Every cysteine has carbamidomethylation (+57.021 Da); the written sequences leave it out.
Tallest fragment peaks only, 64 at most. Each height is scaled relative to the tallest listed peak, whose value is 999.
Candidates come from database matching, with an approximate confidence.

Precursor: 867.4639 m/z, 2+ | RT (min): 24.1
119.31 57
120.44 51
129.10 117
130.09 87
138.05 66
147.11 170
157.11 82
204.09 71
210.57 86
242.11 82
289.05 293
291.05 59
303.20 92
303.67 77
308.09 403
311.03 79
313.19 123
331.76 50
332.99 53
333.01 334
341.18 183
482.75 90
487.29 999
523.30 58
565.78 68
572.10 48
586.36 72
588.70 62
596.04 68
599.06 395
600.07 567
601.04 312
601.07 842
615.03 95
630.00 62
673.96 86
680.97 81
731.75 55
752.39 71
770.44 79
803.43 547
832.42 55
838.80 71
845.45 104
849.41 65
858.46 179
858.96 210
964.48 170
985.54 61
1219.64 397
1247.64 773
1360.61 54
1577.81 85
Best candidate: RPPTAPENTPSVPSGVK
ID confidence: secure, 99%
Modified residues: none; Formula: C75H124N22O25; Mass error: +1.4 ppm; Explained intensity: 41%; From protein: Protein PRRC2A (Prrc2a, Q7TSC1); Protein positions: 124-140; Species: Mus musculus; Measured neutral mass: 1732.913 Da; Stretches of unproven order: P2-A5, P6-E7, N8-T9, P10-V12, P13-S14, G15-V16
Assigned peaks: 129.10 is y1-H2O, 130.09 is y1-NH3, 147.11 is y1, 242.11 is int. PSG, 303.20 is y3, 341.18 is int. VPSG, 482.75 is b9^2, 487.29 is y5, 523.30 is b5, 565.78 is b11-H2O^2, 770.44 is y8, 858.46 is prec-H2O^2, 858.96 is prec-NH3^2, 964.48 is b9, 985.54 is y10, 1219.64 is a12, 1247.64 is b12, 1577.81 is y16

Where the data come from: The sample under study is from Mus musculus. Proteins were cut into peptides with trypsin. Run on Q Exactive, fragmented with HCD.